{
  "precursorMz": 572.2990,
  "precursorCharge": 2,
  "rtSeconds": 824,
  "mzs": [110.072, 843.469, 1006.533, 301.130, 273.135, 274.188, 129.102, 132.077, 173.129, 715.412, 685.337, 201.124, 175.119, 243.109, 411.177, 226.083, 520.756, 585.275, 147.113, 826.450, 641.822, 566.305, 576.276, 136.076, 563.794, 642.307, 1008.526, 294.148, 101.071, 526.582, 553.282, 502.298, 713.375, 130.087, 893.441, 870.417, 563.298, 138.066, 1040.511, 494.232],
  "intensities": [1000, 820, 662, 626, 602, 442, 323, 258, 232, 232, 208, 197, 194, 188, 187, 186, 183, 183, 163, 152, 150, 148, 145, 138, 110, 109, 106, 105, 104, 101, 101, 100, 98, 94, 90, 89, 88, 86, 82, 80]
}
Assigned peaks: y1 +R at 175.119; y2 +V at 274.188; y4 +VE at 502.298; y6 +NV at 715.412; y7 +Q at 843.469; y8 +Y at 1006.533; b2 +HY at 301.130; b5 +QNV at 642.307; b7 +VE at 870.417; y7-NH3 at 826.450; b3-H2O at 411.177; a2 at 273.135; p-H2O^2 at 563.298; p-NH3^2 at 563.794; int QN at 243.109; imm(Q) at 101.071; imm(H) at 110.072; imm(Y) at 136.076
Top hit: HYQNVVEVR (prob. 0.99)
Chemical formula: C50H78N16O15; Monoisotopic mass: 1142.5833 Da; From protein: Semenogelin-1 (SEMG1, P04279); Position in protein: 219-227; Species: Homo sapiens; Neutral mass: 1142.583 Da; Order not fixed by the main ion series: N4-V5, V6-E7

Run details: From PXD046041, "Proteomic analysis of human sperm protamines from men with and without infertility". Origin (species): Homo sapiens. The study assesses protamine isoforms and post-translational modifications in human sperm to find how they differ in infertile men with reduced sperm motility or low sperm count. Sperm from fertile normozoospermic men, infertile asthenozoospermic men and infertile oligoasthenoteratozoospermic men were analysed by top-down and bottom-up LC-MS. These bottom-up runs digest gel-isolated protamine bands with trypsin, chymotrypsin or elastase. Experimental condition: material: sperm; extract: acid-extracted protamines, gel bands of protamine 1 and 2. Protease for the digest: trypsin. Data acquired on Orbitrap Fusion Lumos.